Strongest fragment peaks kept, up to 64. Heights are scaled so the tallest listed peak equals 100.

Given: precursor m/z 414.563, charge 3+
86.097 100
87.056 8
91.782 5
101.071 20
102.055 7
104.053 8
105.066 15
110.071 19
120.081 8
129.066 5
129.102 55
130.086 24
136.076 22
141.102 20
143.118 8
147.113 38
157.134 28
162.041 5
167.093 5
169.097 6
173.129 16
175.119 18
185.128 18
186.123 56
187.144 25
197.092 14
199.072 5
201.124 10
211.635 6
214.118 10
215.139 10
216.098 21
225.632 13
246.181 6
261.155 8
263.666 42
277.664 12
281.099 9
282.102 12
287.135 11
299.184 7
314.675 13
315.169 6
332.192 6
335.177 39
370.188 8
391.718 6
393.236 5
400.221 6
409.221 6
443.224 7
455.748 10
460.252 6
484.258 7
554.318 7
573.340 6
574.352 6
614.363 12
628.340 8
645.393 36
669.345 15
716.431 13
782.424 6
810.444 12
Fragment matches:
86.097 immonium L/I
129.102 y1-H2O
335.177 b5^2
147.113 y1
130.086 y1-NH3
101.071 immonium Q
110.071 immonium H
669.345 b5
277.664 b4^2
455.748 b7^2
120.081 immonium F
443.224 y4-NH3
554.318 b4
484.258 b8^2
391.718 b6^2
332.192 y3
315.169 y3-NH3
460.252 y4
782.424 b6
573.340 y5
Putative peptide: IRFHDLQGQK (high)
Modified residues: none | Molecular formula: C55H88N18O15 | Calculated monoisotopic mass: 1240.6677 Da | Bonds covered: 6 of 9 | Source protein: Retinol dehydrogenase 12 (Rdh12, Q8BYK4) | Organism: Mus musculus | Order taken from the database: I1-H4

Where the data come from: Taxon: Mus musculus. Retinal proteomes of inherited retinal degeneration mouse models were compared with age- and sex-matched wild-type mice to find shared disease pathways and possible drug targets in retinitis pigmentosa. This set holds the rd10 cohort reared in darkness to postnatal day 28, then moved to cyclic light and sampled at postnatal day 38, with 6 rd10 and 6 wild-type retinas analysed by data-dependent acquisition. The sample: material: retina; genotype: wild type; health: healthy; time: postnatal day 38; setting: dark rearing to postnatal day 28, then cyclic light rearing for 9 days; sex: male. Proteins were cut into peptides with trypsin. Instrument: Q Exactive (fragmentation by HCD).